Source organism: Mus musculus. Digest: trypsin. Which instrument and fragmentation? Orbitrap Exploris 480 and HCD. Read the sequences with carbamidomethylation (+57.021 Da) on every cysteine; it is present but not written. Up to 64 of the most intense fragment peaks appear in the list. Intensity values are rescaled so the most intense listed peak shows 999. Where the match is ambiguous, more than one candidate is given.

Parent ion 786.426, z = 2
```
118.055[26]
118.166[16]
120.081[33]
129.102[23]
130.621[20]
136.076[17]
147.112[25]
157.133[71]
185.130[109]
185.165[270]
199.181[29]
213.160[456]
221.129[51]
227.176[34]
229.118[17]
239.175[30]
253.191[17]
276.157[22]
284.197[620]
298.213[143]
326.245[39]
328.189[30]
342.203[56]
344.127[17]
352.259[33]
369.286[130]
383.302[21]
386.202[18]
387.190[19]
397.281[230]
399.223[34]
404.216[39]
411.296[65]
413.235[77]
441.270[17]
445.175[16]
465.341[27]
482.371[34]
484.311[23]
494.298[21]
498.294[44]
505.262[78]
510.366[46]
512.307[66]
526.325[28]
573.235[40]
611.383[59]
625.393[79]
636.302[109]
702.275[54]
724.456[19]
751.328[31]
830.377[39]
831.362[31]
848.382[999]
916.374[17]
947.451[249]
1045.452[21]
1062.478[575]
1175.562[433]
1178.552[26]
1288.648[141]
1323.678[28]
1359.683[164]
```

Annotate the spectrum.
129.10 is y1-H2O, 147.11 is y1, 157.13 is internal LA-CO, 185.13 is internal LA, 185.17 is a2, 199.18 is internal LL-CO, 213.16 is b2, 227.18 is internal LL, 229.12 is internal LD, 276.16 is y2, 284.20 is b3, 298.21 is internal LAL, 328.19 is internal LDV, 342.20 is internal LLD, 344.13 is internal PDM, 369.29 is a4, 386.20 is y3-H2O, 387.19 is y3-NH3, 397.28 is b4, 404.22 is y3, 411.30 is internal LALL, 441.27 is internal LLDV, 445.18 is internal PDMT, 482.37 is a5, 505.26 is y4, 510.37 is b5, 573.24 is internal PDMTQ, 625.39 is b6, 636.30 is y5, 702.28 is internal PDMTQE, 724.46 is b7, 751.33 is y6, 830.38 is y7-H2O, 831.36 is y7-NH3, 848.38 is y7, 947.45 is y8, 1045.45 is y9-NH3, 1062.48 is y9, 1175.56 is y10, 1288.65 is y11, 1359.68 is y12

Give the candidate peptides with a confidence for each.
VLALLDVPDMTQEK [0.99]

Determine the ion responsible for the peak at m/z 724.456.
For m/z 724.456, the assignment is b7: the first 7 residues (VLALLDV), charge 1+.

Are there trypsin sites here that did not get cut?
No missed sites.